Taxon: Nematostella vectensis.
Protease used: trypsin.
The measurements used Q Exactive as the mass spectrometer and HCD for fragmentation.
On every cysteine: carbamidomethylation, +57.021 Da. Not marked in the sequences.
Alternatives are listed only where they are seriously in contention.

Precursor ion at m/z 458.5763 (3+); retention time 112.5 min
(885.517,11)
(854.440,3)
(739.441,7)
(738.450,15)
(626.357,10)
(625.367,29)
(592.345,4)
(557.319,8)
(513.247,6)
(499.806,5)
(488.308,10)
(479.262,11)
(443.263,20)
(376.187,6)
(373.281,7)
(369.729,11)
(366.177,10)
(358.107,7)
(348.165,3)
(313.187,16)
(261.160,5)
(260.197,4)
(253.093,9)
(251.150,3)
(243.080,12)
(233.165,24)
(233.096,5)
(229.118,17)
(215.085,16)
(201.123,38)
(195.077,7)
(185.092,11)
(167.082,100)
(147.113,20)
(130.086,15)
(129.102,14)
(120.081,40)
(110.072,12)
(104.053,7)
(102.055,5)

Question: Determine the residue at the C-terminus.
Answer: Lysine (K)

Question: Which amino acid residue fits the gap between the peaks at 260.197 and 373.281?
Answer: The spacing comes out at 113.084. That corresponds to leucine or isoleucine (L/I), residue mass 113.084.

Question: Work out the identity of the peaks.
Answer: a1 102.06; Imm-M 104.05; Imm-H 110.07; Imm-F 120.08; y1-H2O 129.10; y1-NH3 130.09; y1 147.11; DL-CO internal 201.12; DL internal 229.12; a2 233.10; LF-CO internal 233.17; b2-H2O 243.08; IH internal 251.15; HD internal 253.09; y2 260.20; LF internal 261.16; y5^2 313.19; b3-H2O 358.11; IHD internal 366.18; y6^2 369.73; y3 373.28; DLF internal 376.19; y7^2 443.26; IHDL internal 479.26; y4 488.31; y8^2 499.81; FIHD internal 513.25; y9^2 557.32; y5 625.37; y6 738.45; y7 885.52

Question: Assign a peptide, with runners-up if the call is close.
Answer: EMDLFIHDLLK
Estimated confidence: 0.99

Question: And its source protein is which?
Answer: EF-hand domain-containing protein (NEMVEDRAFT_v1g240187, A7RRJ7), residues 32 to 42.